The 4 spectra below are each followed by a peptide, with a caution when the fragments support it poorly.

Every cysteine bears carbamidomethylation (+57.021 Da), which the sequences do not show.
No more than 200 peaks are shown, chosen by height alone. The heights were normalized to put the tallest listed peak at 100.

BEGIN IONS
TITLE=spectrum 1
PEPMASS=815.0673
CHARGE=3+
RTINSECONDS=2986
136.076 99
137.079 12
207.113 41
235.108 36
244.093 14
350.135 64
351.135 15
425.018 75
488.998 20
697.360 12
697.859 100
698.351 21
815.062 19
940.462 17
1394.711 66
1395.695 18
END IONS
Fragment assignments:
1394.711 y(12)
697.859 y(12)++
940.462 y(16)++
235.108 b(2)
350.135 b(3)
207.113 a(2)
815.062 p+++
244.093 int DQ
136.076 immonium Y
137.079 immonium Y M+1
First choice: YADLTEDQLPSCESLK[Label:13C(6)15N(2)]DTIAR[Label:13C(6)15N(4)] (confidence 0.60); else anything else (confidence 0.40)

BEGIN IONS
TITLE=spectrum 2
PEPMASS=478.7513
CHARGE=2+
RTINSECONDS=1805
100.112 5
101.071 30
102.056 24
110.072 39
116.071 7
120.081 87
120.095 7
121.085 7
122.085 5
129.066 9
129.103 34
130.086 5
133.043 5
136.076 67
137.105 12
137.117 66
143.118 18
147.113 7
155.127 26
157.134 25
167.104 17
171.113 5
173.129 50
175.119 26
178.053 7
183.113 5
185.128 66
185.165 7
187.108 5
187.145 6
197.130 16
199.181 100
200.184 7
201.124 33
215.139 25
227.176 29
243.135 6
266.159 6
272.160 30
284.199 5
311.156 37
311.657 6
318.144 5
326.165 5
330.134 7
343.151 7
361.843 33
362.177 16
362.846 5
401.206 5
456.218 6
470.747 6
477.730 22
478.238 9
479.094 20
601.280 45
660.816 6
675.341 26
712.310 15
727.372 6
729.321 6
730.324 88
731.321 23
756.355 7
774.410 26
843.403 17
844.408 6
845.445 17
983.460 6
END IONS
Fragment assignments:
185.128 y(1)
272.160 y(2)
401.206 y(3)
601.280 y(5)
730.324 y(6)
843.403 y(7)
227.176 b(2)
712.310 y(6)-H2O
199.181 a(2)
102.056 immonium E
200.184 a(2) M+1
731.321 y(6) M+1
844.408 y(7) M+1
First choice: IIEAEESR[Label:13C(6)15N(4)] (confidence 0.99)

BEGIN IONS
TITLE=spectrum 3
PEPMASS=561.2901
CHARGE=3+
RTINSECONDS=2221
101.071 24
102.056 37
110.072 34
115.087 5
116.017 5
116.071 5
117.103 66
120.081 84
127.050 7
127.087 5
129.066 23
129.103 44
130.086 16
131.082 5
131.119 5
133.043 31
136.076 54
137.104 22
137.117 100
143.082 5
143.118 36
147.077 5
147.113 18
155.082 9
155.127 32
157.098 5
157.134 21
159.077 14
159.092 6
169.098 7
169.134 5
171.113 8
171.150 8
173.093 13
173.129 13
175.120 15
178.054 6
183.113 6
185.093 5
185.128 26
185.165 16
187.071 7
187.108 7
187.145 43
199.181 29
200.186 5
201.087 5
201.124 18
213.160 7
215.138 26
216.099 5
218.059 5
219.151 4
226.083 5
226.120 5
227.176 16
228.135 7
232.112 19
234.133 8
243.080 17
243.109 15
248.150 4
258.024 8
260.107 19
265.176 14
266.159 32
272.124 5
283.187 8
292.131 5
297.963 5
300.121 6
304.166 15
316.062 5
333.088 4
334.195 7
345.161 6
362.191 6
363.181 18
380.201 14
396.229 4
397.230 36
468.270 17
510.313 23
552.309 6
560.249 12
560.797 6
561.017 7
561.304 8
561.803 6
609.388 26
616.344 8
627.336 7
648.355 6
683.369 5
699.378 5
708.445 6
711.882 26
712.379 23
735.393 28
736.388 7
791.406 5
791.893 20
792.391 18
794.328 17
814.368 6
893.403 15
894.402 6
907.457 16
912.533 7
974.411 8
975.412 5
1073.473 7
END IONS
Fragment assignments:
155.127 y(1)
283.187 y(2)
397.230 y(3)
510.313 y(4)
609.388 y(5)
708.445 y(6)
912.533 y(8)
683.369 y(12)++
711.882 y(13)++
791.893 y(14)++
260.107 b(2)
974.411 b(9)
1073.473 b(10)
137.117 y(1)-H2O
265.176 y(2)-H2O
266.159 y(2)-NH3
380.201 y(3)-NH3
232.112 a(2)
304.166 int GFV
333.088 int CGD
101.071 immonium Q
120.081 immonium F
133.043 immonium C(cam)
712.379 y(13)++ M+1
792.391 y(14)++ M+1
975.412 b(9) M+1
First choice: VCGDSDK[Label:13C(6)15N(2)]GFVVINQK[Label:13C(6)15N(2)] (confidence 0.99)

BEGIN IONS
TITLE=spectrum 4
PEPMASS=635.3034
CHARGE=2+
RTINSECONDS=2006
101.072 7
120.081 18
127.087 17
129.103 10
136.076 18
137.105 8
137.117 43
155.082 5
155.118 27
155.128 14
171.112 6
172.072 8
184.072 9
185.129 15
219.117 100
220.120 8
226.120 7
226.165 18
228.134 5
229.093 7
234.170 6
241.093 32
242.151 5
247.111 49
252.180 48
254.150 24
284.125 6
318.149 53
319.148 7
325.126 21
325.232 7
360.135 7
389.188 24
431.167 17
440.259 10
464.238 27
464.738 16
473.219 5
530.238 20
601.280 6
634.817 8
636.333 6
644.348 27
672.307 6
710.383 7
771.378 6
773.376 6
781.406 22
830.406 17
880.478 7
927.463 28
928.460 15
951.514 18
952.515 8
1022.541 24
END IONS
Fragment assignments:
155.128 y(1)
226.165 y(2)
325.232 y(3)
440.259 y(4)
644.348 y(6)
830.406 y(8)
927.463 y(9)
464.238 y(9)++
172.072 b(3)
229.093 b(4)
137.117 y(1)-H2O
325.126 b(6)-H2O
284.125 int PGE
120.081 immonium F
464.738 y(9)++ M+1
928.460 y(9) M+1
First choice: GGGGGGPGEGFDVAK[Label:13C(6)15N(2)] (confidence 0.99)

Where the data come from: Sample conditions: organism: Homo sapiens; hepatitis C virus; strain: Huh7.5; material: cell lysate streptavidin pull-down; extract: biotinylated proteins, streptavidin enrichment, in-gel trypsin digest. The protease here was trypsin. Instrument = Q Exactive; fragmentation = HCD.